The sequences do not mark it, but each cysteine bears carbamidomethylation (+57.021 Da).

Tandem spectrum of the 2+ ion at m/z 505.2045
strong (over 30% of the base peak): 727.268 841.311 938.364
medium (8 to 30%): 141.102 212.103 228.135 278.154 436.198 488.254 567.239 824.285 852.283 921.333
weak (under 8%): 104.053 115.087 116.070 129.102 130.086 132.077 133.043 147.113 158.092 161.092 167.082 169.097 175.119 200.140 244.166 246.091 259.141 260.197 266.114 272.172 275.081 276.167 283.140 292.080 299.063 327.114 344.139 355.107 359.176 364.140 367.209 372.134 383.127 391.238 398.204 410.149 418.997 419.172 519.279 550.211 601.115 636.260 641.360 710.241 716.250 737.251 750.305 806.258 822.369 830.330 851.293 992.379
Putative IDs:
1. APNCMCTR - 99%
Mods: only the fixed ones; Mass error: +0.5 ppm; Share of listed intensity explained: 72%; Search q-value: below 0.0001; Residues whose order the peaks leave open: none
Matched peaks:
104.053  Imm-M
133.043  Imm-C(cam)
141.102  a2
158.092  y1-NH3
169.097  b2
175.119  y1
212.103  internal-PN
259.141  y2-NH3
266.114  b3-NH3
275.081  internal-NC
276.167  y2
283.140  b3
292.080  internal-CM
364.140  y5²⁺
372.134  internal-PNC
419.172  y3-NH3
436.198  y3
550.211  y4-NH3
567.239  y4
710.241  y5-NH3
727.268  y5
824.285  y6-NH3
841.311  y6
921.333  y7-NH3
938.364  y7

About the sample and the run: Proteolytic enzyme: trypsin. Recorded on Orbitrap Fusion Lumos.